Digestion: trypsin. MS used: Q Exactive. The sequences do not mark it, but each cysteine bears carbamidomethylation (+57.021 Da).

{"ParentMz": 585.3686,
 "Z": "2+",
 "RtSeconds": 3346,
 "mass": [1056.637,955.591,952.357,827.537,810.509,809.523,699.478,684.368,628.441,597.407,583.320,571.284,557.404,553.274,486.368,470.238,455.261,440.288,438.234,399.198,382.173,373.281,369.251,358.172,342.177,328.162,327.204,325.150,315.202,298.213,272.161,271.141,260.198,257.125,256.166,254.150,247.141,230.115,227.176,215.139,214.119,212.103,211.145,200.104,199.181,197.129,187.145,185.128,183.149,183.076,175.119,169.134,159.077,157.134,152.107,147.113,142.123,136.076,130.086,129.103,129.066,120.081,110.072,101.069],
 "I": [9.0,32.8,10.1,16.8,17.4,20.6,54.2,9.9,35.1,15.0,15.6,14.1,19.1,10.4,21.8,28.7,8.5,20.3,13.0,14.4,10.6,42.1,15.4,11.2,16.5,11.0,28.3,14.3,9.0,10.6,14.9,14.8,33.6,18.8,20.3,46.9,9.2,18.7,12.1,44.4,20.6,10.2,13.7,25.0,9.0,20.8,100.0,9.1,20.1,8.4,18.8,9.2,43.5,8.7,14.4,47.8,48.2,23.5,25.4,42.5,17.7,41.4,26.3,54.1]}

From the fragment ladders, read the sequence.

For the precursor at m/z 585.3686 in charge state 2+, the neutral mass is 1168.723 Da.

Reading from the C-terminal end, the y series starts at water plus a proton (19.018):
y1 147.113: +128.095 = K
y2 260.198: +113.085 = L/I
y3 373.281: +113.083 = L/I
y4 486.368: +113.087 = L/I
y5 557.404: +71.036 = A
y6 628.441: +71.037 = A
y7 699.478: +71.037 = A
y8 827.537: +128.059 = Q
y? 955.591: +128.054 = a gap consistent with Q, or A + G
y? 1056.637: +101.046 = T
Step from the last y ion to MH+: 113.09 = L/I

b series, read from the N-terminus, beginning at a proton (1.007):
b2 215.139: +214.132 = a gap consistent with L/I + T
b3 272.161: +57.022 = G
b? 684.368: +412.207 = a gap, not read here

The complement of y 827.537 lies 71.04 from b 272.161: A

Peptide matched to the spectrum: ITGAQAAAILLK, computed mass 1168.718 Da. The masses do not tell L from I, so that choice is not read from the ladders.

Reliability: 99%
Peaks accounted for: GA internal 129.066 | y1-H2O 129.103 | y1-NH3 130.086 | y1 147.113 | AI-CO internal 157.134 | TG internal 159.077 | AI internal 185.128 | a2 187.145 | b2-H2O 197.129 | IL-CO internal 199.181 | AQ internal 200.104 | TGA-H2O internal 212.103 | AAA internal 214.119 | b2 215.139 | IL internal 227.176 | TGA internal 230.115 | b3-H2O 254.150 | AAI internal 256.166 | GAQ internal 257.125 | y2 260.198 | AQA internal 271.141 | b3 272.161 | AIL internal 298.213 | AAAI internal 327.204 | GAQA internal 328.162 | AQAA internal 342.177 | TGAQ internal 358.172 | AAIL internal 369.251 | y3 373.281 | y4 486.368 | y5 557.404 | y6 628.441 | b8 684.368 | y7 699.478 | y8-NH3 810.509 | y8 827.537 | y10 955.591 | y11 1056.637